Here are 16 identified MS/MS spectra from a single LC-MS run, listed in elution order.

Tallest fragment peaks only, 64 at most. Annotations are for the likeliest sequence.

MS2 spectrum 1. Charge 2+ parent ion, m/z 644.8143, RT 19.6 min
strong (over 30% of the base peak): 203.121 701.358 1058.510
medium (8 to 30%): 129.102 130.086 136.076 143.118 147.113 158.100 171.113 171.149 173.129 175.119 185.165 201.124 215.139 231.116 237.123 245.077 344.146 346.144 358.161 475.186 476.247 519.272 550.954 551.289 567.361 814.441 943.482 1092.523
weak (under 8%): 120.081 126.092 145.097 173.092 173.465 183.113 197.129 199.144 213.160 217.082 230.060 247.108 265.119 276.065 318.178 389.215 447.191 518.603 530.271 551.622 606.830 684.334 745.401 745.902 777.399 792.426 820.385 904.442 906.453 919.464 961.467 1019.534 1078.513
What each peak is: 147.113 [y1 +K], 318.178 [y3 +NG], 389.215 [y4 +A], 476.247 [y5 +S], 701.358 [y7 +PQ], 814.441 [y8 +L], 943.482 [y9 +E], 1058.510 [y10 +D], 231.116 [b2 +MV], 346.144 [b3 +D], 475.186 [b4 +E], 129.102 [y1-H2O], 130.086 [y1-NH3], 684.334 [y7-NH3], 203.121 [a2], 447.191 [a4], 217.082 [int. DE-CO], 245.077 [int. DE], 344.146 [int. VDE], 358.161 [int. DEL]
Putative peptide: MVDELPQSANGK [99%]
Observed mass: 1287.614 Da

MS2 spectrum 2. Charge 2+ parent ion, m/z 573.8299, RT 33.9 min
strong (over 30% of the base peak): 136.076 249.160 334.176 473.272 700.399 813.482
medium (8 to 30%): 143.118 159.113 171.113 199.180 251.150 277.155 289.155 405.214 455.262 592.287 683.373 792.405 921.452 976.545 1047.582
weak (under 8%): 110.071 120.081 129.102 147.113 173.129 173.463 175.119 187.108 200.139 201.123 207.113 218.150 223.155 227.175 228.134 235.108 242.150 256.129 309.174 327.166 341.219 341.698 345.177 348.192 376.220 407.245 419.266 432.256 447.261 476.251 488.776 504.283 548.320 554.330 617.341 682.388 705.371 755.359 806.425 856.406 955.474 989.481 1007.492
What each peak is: 147.113 [y1 +K], 218.150 [y2 +A], 376.220 [y4 +GT], 473.272 [y5 +P], 700.399 [y7 +QV], 813.482 [y8 +L], 407.245 [y8^2], 976.545 [y9 +Y], 488.776 [y9^2], 1047.582 [y10 +A], 171.113 [b2 +VA], 334.176 [b3 +Y], 447.261 [b4 +L], 129.102 [y1-H2O], 200.139 [y2-H2O], 201.123 [y2-NH3], 455.262 [y5-H2O], 228.134 [y5-H2O^2], 554.330 [y6-H2O], 682.388 [y7-H2O], 683.373 [y7-NH3], 341.698 [y7-H2O^2], 143.118 [a2], 419.266 [a4], 207.113 [int. AY-CO], 235.108 [int. AY], 242.150 [int. LQ], 249.160 [int. YL-CO], 256.129 [int. PGT], 277.155 [int. YL], 327.166 [int. PGTA], 341.219 [int. LQV], 348.192 [int. AYL], 405.214 [int. YLQ], 476.251 [int. AYLQ], 504.283 [int. YLQV], 136.076 [imm Y]
Putative peptide: VAYLQVPGTAK [99%]
Observed mass: 1145.645 Da

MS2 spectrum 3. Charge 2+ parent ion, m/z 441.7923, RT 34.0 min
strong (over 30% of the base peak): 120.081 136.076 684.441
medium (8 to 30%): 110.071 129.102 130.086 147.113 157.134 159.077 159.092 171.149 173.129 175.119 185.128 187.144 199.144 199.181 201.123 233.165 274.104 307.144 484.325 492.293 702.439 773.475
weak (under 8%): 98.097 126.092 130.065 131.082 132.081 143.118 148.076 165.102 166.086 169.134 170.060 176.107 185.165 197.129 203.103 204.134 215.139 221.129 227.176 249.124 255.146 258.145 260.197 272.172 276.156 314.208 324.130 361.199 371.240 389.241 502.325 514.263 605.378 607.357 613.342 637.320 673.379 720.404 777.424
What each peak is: 175.119 [y1 +R], 272.172 [y2 +P], 371.240 [y3 +V], 484.325 [y4 +I], 684.441 [y6 +SL], 199.144 [b2 +VV], 255.146 [y2-NH3], 171.149 [a2]
Putative peptide: VVSLIVPR [99%]
Observed mass: 881.570 Da

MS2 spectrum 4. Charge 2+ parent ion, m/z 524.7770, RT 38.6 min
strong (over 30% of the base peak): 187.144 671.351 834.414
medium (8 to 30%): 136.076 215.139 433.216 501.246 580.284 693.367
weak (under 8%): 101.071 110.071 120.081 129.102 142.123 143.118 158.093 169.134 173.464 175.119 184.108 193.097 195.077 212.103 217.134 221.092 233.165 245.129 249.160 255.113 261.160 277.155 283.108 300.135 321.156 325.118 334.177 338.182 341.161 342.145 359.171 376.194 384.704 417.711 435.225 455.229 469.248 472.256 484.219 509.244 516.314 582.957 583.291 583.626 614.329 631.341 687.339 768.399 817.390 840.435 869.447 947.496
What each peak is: 175.119 [y1 +R], 338.182 [y2 +Y], 501.246 [y3 +Y], 614.329 [y4 +I], 671.351 [y5 +G], 834.414 [y6 +Y], 417.711 [y6^2], 947.496 [y7 +L], 215.139 [b2 +TL], 435.225 [b4 +YG], 158.093 [y1-NH3], 321.156 [y2-NH3], 484.219 [y3-NH3], 817.390 [y6-NH3], 693.367 [b6-H2O], 187.144 [a2], 193.097 [int. YG-CO], 221.092 [int. YG], 249.160 [int. LY-CO], 277.155 [int. LY], 334.177 [int. LYG], 136.076 [imm Y]
Putative peptide: TLYGIYYR [99%]
Observed mass: 1047.539 Da

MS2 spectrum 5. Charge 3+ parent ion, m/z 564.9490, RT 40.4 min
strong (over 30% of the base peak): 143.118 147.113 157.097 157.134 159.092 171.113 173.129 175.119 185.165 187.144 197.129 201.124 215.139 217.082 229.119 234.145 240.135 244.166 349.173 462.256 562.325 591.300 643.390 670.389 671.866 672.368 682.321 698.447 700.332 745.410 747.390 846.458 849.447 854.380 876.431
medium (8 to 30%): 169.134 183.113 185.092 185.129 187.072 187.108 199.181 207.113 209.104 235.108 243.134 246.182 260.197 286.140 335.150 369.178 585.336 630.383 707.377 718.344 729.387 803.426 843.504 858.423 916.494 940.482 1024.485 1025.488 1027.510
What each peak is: 147.113 [y1 +K], 234.145 [y2 +S], 349.173 [y3 +D], 462.256 [y4 +I], 591.300 [y5 +E], 747.390 [y7 +GV], 876.431 [y8 +E], 718.344 [b6], 858.423 [y8-H2O], 700.332 [b6-H2O], 217.082 [a2], 286.140 [int. VEG]
Putative peptide: EDKPFTVEGVEIDSK [99%]
Observed mass: 1691.825 Da

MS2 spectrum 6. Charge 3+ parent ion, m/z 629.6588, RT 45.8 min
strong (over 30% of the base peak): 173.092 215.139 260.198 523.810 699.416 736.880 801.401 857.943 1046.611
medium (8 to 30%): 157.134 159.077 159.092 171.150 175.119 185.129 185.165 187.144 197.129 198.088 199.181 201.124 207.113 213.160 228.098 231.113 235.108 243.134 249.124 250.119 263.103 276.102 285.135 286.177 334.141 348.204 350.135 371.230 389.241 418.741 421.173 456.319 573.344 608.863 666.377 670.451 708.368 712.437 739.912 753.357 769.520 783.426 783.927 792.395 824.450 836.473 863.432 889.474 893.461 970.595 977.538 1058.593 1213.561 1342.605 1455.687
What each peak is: 260.198 [y2 +LK], 389.241 [y3 +E], 889.474 [y7], 708.368 [y12^2], 736.880 [y13^2 +G], 801.401 [y14^2 +E], 857.943 [y15^2 +L], 893.461 [y16^2 +A], 173.092 [b2 +TA], 286.177 [b3 +L], 371.230 [y3-H2O], 792.395 [y14-H2O^2], 159.092 [imm W]
Putative peptide: TALEGTRPGDNWSIELK [99%]
Observed mass: 1885.955 Da
Looks chimeric with: VVC(+57.02)EVLTPLVK/2 at m/z 628.87, with 456.319 [y4], 670.451 [y6], 769.520 [y7], 1058.593 [y9]

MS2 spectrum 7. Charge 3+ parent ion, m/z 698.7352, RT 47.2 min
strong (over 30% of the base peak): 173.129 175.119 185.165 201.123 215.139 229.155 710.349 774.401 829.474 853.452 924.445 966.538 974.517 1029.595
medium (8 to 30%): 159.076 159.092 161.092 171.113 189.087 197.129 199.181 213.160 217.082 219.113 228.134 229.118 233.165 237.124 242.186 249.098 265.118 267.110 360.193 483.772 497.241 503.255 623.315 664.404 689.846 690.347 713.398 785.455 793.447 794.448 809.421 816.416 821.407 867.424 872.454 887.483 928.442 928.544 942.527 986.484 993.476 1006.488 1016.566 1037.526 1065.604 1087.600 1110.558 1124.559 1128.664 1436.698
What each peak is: 173.129 [y3^2 +VVK], 829.474 [y7], 928.544 [y8 +V], 1029.595 [y9 +T], 1128.664 [y10 +V], 242.186 [b2 +KL], 853.452 [b9], 966.538 [b10 +I], 483.772 [b10^2], 1065.604 [b11 +V], 229.155 [y2-NH3]
Putative peptide: KLPGQTGGNIVTVQNLEVVK [90%]
Observed mass: 2093.184 Da

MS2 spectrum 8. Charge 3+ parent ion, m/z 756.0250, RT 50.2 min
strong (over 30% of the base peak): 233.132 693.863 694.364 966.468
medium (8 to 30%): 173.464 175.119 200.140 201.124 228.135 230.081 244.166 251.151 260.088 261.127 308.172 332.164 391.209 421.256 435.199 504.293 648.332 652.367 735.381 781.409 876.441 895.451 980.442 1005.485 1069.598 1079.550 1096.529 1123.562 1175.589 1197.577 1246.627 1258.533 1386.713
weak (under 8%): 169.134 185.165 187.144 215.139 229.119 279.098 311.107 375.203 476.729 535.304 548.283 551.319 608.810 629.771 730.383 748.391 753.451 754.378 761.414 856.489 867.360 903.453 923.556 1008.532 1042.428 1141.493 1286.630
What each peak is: 551.319 [y5], 652.367 [y6 +T], 781.409 [y7 +E], 391.209 [y7^2], 895.451 [y8 +N], 1008.532 [y9 +L], 1123.562 [y10 +D], 1286.630 [y11 +Y], 260.088 [b3 +SGD], 867.360 [b8], 980.442 [b9 +L], 1258.533 [b11 +YD], 629.771 [b11^2]
Putative peptide: SGDLENHNLYDLNETGTFVK [90%]
Observed mass: 2265.053 Da

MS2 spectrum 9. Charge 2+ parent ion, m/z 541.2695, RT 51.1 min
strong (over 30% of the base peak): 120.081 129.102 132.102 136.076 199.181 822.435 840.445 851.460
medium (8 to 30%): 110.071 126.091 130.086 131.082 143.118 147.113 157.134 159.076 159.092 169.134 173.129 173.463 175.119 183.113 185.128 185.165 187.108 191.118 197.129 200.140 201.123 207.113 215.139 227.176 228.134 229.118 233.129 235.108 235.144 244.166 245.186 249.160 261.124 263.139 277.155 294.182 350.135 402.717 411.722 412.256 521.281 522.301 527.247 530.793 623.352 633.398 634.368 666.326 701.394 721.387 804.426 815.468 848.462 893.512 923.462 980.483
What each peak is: 147.113 [y1 +K], 294.182 [y2 +F], 666.326 [y5 +DAW], 923.462 [y8 +GSL], 980.483 [y9 +G], 159.076 [b2 +TG], 129.102 [y1-H2O], 130.086 [y1-NH3], 277.155 [y2-NH3], 131.082 [a2], 120.081 [imm F], 159.092 [imm W]
Putative peptide: TGGSLDAWFK [99%]
Observed mass: 1080.524 Da

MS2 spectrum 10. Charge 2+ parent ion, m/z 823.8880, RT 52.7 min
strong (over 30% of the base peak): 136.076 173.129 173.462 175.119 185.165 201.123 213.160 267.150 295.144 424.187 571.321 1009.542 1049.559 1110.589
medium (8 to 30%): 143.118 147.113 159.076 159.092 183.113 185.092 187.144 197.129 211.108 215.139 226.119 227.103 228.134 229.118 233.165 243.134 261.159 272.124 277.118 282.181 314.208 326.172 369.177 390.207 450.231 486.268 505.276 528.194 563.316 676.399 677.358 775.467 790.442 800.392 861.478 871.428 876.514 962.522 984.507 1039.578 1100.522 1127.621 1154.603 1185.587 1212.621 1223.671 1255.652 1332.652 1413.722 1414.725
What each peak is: 175.119 [y1 +R], 390.207 [y4 +TGG], 677.358 [y7 +SSI], 790.442 [y8 +L], 861.478 [y9 +A], 962.522 [y10 +T], 1049.559 [y11 +S], 1212.621 [y12 +Y], 486.268 [y5-NH3], 136.076 [imm Y]
Putative peptide: EMSSYSTALSSITGGR [85%] / EMSSYSTALSSLTGGR [15%]
These differ only by I and L, which have the same mass.
Observed mass: 1645.761 Da

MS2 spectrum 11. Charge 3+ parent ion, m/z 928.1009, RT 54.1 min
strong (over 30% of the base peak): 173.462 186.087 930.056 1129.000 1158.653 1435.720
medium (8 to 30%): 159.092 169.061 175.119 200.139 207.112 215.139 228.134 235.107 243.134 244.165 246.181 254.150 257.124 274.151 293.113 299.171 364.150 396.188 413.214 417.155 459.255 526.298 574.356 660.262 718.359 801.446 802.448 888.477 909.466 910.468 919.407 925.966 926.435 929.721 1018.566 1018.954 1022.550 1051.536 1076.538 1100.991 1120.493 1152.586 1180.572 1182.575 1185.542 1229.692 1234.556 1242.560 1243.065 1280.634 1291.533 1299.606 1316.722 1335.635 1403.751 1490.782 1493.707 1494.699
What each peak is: 244.165 [y2 +PK], 459.255 [y4 +NT], 802.448 [y7 +PFV], 1493.707 [y13], 1018.954 [y17^2], 1129.000 [y19^2 +GY], 1185.542 [y20^2 +L], 1242.560 [y21^2 +N], 186.087 [b2 +AN], 299.171 [b3 +L], 413.214 [b4 +N], 526.298 [b5 +L], 1120.493 [y19-NH3^2], 169.061 [b2-NH3], 396.188 [b4-NH3], 1243.065 [y21^2+i], 1494.699 [y13+i]
Putative peptide: ANLNLGYDYQHGENYNNPFVNTPK [90%]
Observed mass: 2781.281 Da

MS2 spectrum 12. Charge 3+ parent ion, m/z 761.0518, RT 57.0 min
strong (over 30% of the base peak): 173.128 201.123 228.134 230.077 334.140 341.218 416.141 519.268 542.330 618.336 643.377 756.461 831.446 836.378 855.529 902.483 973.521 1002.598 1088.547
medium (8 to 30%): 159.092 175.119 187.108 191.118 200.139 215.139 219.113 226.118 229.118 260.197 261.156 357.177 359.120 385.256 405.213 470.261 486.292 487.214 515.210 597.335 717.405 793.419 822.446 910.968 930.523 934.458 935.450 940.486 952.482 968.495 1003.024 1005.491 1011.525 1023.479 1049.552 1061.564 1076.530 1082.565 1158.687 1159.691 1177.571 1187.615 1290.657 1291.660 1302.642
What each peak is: 260.197 [y2 +LK], 930.523 [y8], 1061.564 [y9 +M], 934.458 [b8], 1005.491 [b9 +A], 159.092 [imm W]
Putative peptide: AITHPNWNANTMNNDLTLLK [90%]
Observed mass: 2280.134 Da

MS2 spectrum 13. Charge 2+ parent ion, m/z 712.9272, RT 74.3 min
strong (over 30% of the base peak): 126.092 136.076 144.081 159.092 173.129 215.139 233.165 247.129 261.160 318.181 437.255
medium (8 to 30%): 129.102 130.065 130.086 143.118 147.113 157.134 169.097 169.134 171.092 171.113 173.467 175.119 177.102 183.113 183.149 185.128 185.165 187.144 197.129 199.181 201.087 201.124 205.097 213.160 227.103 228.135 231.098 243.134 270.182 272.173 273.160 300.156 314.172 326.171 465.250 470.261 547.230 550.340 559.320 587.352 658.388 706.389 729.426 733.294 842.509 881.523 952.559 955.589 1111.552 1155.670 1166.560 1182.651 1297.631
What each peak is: 147.113 [y1 +K], 318.181 [y3 +NG], 842.509 [y9], 955.589 [y10 +L], 1155.670 [y12 +AE], 171.113 [b2 +IG], 270.182 [b3 +V], 470.261 [b5 +AE], 129.102 [y1-H2O], 130.086 [y1-NH3], 143.118 [a2]
Putative peptide: IGVAELVAAGLINGK [99%]
Observed mass: 1423.840 Da

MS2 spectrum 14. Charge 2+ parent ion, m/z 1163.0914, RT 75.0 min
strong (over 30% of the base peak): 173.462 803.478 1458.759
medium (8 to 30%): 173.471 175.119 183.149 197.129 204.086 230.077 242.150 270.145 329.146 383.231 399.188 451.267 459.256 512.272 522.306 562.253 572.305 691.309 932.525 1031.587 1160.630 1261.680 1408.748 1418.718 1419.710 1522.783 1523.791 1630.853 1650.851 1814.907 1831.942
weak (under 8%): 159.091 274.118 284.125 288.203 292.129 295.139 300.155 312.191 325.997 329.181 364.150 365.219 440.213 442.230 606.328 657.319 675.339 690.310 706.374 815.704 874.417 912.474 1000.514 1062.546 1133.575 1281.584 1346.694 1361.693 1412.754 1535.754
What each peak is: 175.119 [y1 +R], 288.203 [y2 +L], 451.267 [y3 +Y], 522.306 [y4 +A], 803.478 [y7 +PAL], 932.525 [y8 +E], 1031.587 [y9 +V], 1160.630 [y10 +E], 1261.680 [y11 +T], 1408.748 [y12 +F], 1522.783 [y13 +N], 1650.851 [y14 +Q], 312.191 [b3 +IPT], 383.231 [b4 +A], 512.272 [b5 +E], 675.339 [b6 +Y], 572.305 [y10-NH3^2], 365.219 [b4-H2O], 657.319 [b6-H2O], 183.149 [a2], 270.145 [int. PTA], 364.150 [int. AEY], 399.188 [int. PTAE], 562.253 [int. PTAEY], 690.310 [int. PTAEYQ], 1523.791 [y13+i]
Putative peptide: IPTAEYQNFTEVEPALAYLR [99%]
Observed mass: 2324.168 Da

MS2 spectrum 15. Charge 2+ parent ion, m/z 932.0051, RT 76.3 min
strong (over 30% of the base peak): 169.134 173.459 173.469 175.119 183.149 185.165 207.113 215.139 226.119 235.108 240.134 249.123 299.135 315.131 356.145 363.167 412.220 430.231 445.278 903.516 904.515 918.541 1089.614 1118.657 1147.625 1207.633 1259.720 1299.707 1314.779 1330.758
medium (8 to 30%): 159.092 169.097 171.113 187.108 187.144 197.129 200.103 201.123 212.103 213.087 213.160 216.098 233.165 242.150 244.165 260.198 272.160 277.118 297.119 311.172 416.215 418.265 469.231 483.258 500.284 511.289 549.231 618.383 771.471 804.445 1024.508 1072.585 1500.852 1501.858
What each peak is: 445.278 [y4], 771.471 [y8], 918.541 [y9 +F], 1118.657 [y11 +SI], 1314.779 [y13 +PV], 1500.852 [y15 +AD], 235.108 [b2 +AY], 363.167 [b3 +Q], 549.231 [b5 +AD], 207.113 [a2], 1501.858 [y15+i]
Putative peptide: AYQADPVSIFGGIVALNK [90%]
Observed mass: 1861.996 Da

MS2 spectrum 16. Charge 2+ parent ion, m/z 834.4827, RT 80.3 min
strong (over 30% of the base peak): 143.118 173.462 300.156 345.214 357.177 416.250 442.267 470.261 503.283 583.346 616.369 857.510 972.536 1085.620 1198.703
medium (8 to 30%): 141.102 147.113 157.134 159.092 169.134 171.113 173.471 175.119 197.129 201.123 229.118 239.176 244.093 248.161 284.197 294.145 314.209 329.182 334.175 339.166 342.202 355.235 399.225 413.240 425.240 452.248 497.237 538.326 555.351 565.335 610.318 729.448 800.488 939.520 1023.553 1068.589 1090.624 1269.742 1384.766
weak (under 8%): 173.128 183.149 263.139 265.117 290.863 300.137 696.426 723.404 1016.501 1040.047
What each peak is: 147.113 [y1 +K], 248.161 [y2 +T], 345.214 [y3 +P], 416.250 [y4 +A], 972.536 [y10], 1085.620 [y11 +L], 1198.703 [y12 +I], 1269.742 [y13 +A], 1384.766 [y14 +D], 171.113 [b2 +GI], 284.197 [b3 +I], 399.225 [b4 +D], 470.261 [b5 +A], 583.346 [b6 +I], 696.426 [b7 +L], 1068.589 [y11-NH3], 452.248 [b5-H2O], 565.335 [b6-H2O], 143.118 [a2], 442.267 [a5], 555.351 [a6], 173.128 [int. LS-CO], 201.123 [int. LS], 229.118 [int. ID], 300.156 [int. IDA], 314.209 [int. ILS], 329.182 [int. LSGA], 342.202 [int. IID], 355.235 [int. GAIL], 413.240 [int. IIDA]
Putative peptide: GIIDAILSGAILDAPTK [99%]
Observed mass: 1666.951 Da

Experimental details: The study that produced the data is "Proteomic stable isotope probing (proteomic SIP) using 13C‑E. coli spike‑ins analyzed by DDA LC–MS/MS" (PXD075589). Benchmarking of proteomic stable isotope probing: peptides from E. coli grown with defined 13C enrichment (2%, 5%, 50%) were spiked into mouse fecal microbiome peptides at 10:1 or 100:1 ratios, in triplicate. The aim was to assess detection and atom% quantification of labeled peptides in a complex community background. Sample conditions: organism: mouse gut microbiome with Escherichia coli spike-in; material: feces peptides spiked with E. coli peptides; treatment: 13C-labeled E. coli peptide spike-in; dose: 2 atom% 13C. Digestion: trypsin. Instrument used: Orbitrap Fusion. Fragmentation used: HCD.